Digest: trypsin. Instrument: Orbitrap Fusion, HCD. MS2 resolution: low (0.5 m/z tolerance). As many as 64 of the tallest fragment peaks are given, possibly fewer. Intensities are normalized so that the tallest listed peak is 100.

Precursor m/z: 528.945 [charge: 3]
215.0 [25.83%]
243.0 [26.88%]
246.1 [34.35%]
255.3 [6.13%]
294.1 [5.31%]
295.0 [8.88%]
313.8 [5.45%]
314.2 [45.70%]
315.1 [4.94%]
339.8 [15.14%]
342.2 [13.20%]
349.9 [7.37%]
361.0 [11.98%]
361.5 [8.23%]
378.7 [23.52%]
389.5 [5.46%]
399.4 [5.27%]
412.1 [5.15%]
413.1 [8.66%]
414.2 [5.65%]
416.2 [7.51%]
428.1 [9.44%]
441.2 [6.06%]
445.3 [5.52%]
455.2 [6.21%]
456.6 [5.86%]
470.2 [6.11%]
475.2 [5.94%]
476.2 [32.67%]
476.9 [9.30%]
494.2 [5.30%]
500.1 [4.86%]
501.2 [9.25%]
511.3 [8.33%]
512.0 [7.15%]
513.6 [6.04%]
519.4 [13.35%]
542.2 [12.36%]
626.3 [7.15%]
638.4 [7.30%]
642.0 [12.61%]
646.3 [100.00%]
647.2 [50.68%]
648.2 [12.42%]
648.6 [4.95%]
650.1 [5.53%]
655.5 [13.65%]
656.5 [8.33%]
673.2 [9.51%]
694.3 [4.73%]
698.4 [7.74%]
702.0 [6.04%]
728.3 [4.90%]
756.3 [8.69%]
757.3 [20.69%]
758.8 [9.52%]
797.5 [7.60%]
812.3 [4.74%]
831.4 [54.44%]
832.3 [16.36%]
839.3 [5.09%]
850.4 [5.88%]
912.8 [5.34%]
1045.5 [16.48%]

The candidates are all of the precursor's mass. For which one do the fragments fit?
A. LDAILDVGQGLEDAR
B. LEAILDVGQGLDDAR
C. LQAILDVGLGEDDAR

Answer B: LEAILDVGQGLDDAR. Totals of matched b and y ions: 4 for A, 11 for B and 5 for C.

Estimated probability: 99%
Peak identities: [(246.1, "y2"), (361.0, "y3"), (476.2, "y4"), (295.0, "y5^2"), (646.3, "y6"), (831.4, "y8"), (416.2, "y8^2"), (1045.5, "y10"), (243.0, "b2"), (314.2, "b3"), (757.3, "y7-NH3"), (378.7, "y7-H2O^2"), (215.0, "a2"), (647.2, "y6 iso1"), (832.3, "y8 iso1")]